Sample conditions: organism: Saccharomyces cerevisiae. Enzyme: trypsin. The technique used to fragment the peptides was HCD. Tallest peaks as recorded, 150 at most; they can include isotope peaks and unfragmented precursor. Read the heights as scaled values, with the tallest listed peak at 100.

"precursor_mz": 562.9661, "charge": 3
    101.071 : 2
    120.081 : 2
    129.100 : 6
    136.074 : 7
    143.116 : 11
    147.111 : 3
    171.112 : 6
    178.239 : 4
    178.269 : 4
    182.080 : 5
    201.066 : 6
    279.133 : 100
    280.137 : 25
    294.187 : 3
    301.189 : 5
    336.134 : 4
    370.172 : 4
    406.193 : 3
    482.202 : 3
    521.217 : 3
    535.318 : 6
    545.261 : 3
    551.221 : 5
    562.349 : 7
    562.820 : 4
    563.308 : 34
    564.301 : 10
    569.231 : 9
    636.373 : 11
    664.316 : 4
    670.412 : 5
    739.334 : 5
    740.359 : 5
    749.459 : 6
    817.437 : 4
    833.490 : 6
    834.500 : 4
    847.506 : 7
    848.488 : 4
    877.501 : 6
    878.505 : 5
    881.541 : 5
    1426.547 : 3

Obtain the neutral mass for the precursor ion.
Evaluating 3 × (m/z − 1.00728) gives 1685.876 Da.

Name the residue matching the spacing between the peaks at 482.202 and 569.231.
The gap equals 87.029 and corresponds to serine (S), which has a residue mass of 87.032.

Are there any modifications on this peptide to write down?
Modifications to report: none.

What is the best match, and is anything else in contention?
1. HDTAGSIGAGALTGALFK (secure, 99%)

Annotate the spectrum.
120.081 is imm(F), 147.111 is y1, 294.187 is y2, 336.134 is b3-18, 370.172 is b8^2, 482.202 is b5, 535.318 is y5, 551.221 is b6-18, 569.231 is b6, 636.373 is y6, 664.316 is b7-18, 739.334 is b8, 749.459 is y7, 877.501 is y9, 878.505 is y9 isotope